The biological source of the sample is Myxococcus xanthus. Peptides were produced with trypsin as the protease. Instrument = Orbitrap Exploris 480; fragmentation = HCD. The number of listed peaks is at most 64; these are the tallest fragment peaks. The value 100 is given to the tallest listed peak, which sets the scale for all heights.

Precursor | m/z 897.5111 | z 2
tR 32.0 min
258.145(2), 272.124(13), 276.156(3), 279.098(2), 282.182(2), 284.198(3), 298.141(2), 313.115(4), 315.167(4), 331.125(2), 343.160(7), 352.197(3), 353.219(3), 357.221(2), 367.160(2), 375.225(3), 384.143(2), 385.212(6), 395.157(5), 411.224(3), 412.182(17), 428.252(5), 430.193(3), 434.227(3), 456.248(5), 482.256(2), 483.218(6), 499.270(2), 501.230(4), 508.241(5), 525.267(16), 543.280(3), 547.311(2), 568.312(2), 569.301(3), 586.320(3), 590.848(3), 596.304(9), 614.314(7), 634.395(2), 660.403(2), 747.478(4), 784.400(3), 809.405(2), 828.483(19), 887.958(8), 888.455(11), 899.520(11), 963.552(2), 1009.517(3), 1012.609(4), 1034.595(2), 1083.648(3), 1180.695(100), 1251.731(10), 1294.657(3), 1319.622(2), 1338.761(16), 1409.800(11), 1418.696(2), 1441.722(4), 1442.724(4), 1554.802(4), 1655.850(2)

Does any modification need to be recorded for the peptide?
None.

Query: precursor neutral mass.
M = (m/z − 1.00728) × 2 = 1793.008 Da.

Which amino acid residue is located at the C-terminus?
Lysine, symbol K.

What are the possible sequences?
GDVIASAPALAPALLSEAK, probable, 90%

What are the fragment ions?
434.227 y4 | 547.311 y5 | 660.403 y6 | 828.483 y8 | 899.520 y9 | 1012.609 y10 | 1083.648 y11 | 1180.695 y12 | 590.848 y12++ | 1251.731 y13 | 1338.761 y14 | 1409.800 y15 | 272.124 b3 | 385.212 b4 | 456.248 b5 | 543.280 b6 | 614.314 b7 | 525.267 b6-H2O | 596.304 b7-H2O | 428.252 a5 | 586.320 a7 | 282.182 int. PAL | 284.198 int. VIA | 353.219 int. APAL
Apparently also in the isolation window: HTIFGEVLSGYDVVEK (2+), giving 276.156 y2 | 352.197 b3 | 375.225 y3 | 499.270 b4 | 784.400 b7 | 809.405 y7 | 1009.517 y9 | 1294.657 y12 | 1319.622 b12 | 1418.696 b13 | 1441.722 y13 | 1554.802 y14 | 1655.850 y15